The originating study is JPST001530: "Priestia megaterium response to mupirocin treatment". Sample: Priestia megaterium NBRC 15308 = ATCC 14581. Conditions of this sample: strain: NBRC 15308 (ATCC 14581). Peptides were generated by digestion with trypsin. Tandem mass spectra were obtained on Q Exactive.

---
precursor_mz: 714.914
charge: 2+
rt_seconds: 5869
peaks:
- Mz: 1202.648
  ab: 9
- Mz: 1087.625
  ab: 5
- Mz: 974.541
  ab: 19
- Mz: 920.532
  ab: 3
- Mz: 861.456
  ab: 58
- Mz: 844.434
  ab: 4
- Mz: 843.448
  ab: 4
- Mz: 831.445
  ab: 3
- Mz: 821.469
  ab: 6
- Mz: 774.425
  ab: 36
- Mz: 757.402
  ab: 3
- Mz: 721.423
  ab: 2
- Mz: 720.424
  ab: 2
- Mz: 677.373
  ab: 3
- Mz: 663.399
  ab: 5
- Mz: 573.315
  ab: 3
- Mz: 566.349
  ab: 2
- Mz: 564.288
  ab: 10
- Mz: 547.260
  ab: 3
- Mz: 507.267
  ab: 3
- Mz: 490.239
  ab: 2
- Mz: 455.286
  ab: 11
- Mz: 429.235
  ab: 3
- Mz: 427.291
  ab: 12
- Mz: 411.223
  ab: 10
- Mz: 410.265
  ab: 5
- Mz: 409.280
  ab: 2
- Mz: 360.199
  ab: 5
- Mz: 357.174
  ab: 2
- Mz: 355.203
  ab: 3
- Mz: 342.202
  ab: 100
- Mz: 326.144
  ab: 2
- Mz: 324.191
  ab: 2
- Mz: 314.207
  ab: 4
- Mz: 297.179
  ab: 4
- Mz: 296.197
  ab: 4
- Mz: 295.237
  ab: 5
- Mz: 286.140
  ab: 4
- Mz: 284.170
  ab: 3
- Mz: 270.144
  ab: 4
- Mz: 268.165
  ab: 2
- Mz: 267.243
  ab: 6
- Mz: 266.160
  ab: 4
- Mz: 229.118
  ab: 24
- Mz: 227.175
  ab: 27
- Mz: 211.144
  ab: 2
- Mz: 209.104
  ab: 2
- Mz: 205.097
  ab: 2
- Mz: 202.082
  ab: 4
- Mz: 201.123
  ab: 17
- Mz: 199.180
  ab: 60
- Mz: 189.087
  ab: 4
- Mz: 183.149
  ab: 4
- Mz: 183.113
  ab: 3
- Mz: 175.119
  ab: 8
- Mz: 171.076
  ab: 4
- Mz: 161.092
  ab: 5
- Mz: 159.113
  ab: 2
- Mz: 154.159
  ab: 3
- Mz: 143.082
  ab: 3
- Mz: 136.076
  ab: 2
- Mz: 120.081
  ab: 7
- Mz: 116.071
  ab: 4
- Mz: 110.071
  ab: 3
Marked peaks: y(1) +R = 175.12, y(3) +GQ = 360.20, y(4) +F = 507.27, y(5) +G = 564.29, y(6) +I = 677.37, y(7) +P = 774.43, y(8) +S = 861.46, y(9) +I = 974.54, y(10) +L = 1087.63, y(11) +D = 1202.65, b(2) +II = 227.18, b(3) +D = 342.20, b(4) +L = 455.29, y(4)-NH3 = 490.24, y(5)-NH3 = 547.26, y(7)-NH3 = 757.40, y(8)-H2O = 843.45, y(8)-NH3 = 844.43, b(3)-H2O = 324.19, a(2) = 199.18, a(3) = 314.21, a(4) = 427.29, IS-H2O internal = 183.11, PI-CO internal = 183.15, IS internal = 201.12, GF internal = 205.10, PI internal = 211.14, ID internal = 229.12, PIG internal = 268.17, DLIS internal = 429.24, imm(F) = 120.08
Matches:
  IIDLISPIGFGQR 0.99
Modifications: none; Explained intensity: 79%; Cleavages seen: 10 of 12; Taxon: Priestia megaterium; Observed mass: 1427.813 Da; Order not shown by the fragments: G11-Q12